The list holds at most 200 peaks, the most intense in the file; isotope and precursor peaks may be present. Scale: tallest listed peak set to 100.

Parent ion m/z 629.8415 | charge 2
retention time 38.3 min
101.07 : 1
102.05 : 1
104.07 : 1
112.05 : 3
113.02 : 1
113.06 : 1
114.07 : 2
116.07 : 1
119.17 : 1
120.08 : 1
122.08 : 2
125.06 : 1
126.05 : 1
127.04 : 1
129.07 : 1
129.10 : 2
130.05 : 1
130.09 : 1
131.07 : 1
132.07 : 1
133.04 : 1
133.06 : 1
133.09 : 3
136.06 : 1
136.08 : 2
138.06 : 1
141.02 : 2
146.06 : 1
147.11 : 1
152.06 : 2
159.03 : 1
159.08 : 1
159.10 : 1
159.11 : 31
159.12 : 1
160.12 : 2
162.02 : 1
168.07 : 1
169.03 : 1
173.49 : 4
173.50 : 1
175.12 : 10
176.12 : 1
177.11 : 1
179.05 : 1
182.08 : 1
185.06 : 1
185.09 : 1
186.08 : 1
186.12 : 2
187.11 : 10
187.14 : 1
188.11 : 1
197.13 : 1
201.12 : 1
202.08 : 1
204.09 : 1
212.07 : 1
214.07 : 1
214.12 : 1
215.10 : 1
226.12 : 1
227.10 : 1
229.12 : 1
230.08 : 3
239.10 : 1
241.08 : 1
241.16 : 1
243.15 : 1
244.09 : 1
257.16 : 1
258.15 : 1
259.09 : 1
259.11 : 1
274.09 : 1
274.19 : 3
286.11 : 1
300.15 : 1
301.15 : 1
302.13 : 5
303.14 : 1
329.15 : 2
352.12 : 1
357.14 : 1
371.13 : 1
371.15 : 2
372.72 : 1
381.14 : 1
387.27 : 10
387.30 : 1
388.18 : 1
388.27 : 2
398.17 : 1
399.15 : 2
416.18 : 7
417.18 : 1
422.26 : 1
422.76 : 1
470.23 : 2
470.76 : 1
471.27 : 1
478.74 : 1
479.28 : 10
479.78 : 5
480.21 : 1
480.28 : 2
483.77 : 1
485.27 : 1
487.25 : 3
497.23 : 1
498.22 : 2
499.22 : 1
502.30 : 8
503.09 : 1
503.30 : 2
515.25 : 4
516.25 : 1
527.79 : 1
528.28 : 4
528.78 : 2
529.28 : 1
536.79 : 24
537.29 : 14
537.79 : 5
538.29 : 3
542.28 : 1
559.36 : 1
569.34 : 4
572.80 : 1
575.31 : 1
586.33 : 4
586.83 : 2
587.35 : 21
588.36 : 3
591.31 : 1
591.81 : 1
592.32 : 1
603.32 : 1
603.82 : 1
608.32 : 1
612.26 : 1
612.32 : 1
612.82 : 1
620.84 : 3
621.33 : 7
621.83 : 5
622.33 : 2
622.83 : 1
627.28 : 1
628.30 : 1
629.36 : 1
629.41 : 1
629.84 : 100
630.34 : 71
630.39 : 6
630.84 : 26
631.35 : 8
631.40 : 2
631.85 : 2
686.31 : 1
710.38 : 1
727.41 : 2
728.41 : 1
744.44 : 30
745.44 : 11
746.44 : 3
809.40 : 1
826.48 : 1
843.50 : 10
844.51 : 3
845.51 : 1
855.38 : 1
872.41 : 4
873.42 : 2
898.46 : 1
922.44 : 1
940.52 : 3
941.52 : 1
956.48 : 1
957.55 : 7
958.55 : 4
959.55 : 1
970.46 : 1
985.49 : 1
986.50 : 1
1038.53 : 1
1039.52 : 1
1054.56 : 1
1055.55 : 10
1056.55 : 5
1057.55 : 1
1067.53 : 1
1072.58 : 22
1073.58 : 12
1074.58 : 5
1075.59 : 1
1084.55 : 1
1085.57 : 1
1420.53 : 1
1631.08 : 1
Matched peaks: 159.11 a2; 160.12 a2 13C; 175.12 y1; 176.12 y1 13C; 186.12 internal NV-CO; 187.11 b2; 188.11 b2 13C; 201.12 internal DI-CO; 202.08 internal DN-CO; 214.12 internal NV; 215.10 internal VD; 229.12 internal DI; 230.08 internal DN; 243.15 internal NK; 257.16 y2-NH3; 274.19 y2; 302.13 b3; 303.14 b3 13C; 329.15 internal VDN; 372.72 y6^2+; 387.27 y3; 388.18 a4; 388.27 y3 13C; 398.17 b4-H2O; 399.15 b4-NH3; 416.18 b4; 417.18 b4 13C; 422.26 y7^2+; 422.76 y7^2+ 13C; 470.76 y8-NH3^2+; 471.27 y8-NH3^2+ 13C; 479.28 y8^2+; 479.78 y8^2+ 13C; 480.28 y8^2+ 13C2; 485.27 y4-NH3; 487.25 a5; 497.23 b5-H2O; 498.22 b5-NH3; 499.22 b5-NH3 13C; 502.30 y4; 503.30 y4 13C; 515.25 b5; 516.25 b5 13C; 527.79 y9-H2O^2+; 528.28 y9-NH3^2+; 528.78 y9-NH3^2+ 13C; 529.28 y9-NH3^2+ 13C2; 536.79 y9^2+; 537.29 y9^2+ 13C; 537.79 y9^2+ 13C2; 538.29 y9^2+ 13C3; 586.33 y10^2+; 586.83 y10^2+ 13C; 612.26 b6-NH3; 620.84 prec-H2O^2+; 621.33 prec-NH3^2+; 621.83 prec-NH3^2+ 13C; 622.33 prec-NH3^2+ 13C2; 622.83 prec-NH3^2+ 13C3; 629.84 prec^2+; 630.34 prec^2+ 13C; 630.84 prec^2+ 13C2; 631.35 prec^2+ 13C3; 727.41 y6-NH3; 728.41 y6-NH3 13C; 744.44 y6; 745.44 y6 13C; 746.44 y6 13C2; 826.48 y7-NH3; 843.50 y7; 844.51 y7 13C; 845.51 y7 13C2; 855.38 b8-NH3; 872.41 b8; 873.42 b8 13C; 940.52 y8-NH3; 941.52 y8-NH3 13C; 957.55 y8; 958.55 y8 13C; 959.55 y8 13C2; 985.49 b9; 986.50 b9 13C; 1054.56 y9-H2O; 1055.55 y9-NH3; 1056.55 y9-NH3 13C; 1057.55 y9-NH3 13C2; 1067.53 b10-NH3; 1072.58 y9; 1073.58 y9 13C; 1074.58 y9 13C2; 1075.59 y9 13C3; 1084.55 b10
Proposed peptide: SVDNVNKDIVR
Assignment confidence: near certain
Error: +0.6 ppm | Cleavages seen: 9 of 10 | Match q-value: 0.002 | Specificity: one end was not made by the enzyme | Stretches of unproven order: N6-K7

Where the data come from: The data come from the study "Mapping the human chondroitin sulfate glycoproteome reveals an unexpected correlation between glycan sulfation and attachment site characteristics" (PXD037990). Conditions of this sample: organism: Homo sapiens; material: urine; clinical group: healthy; extract: strong anion exchange enriched chondroitin sulfate glycopeptides. Protease used: trypsin. Acquisition: HCD on Orbitrap Fusion.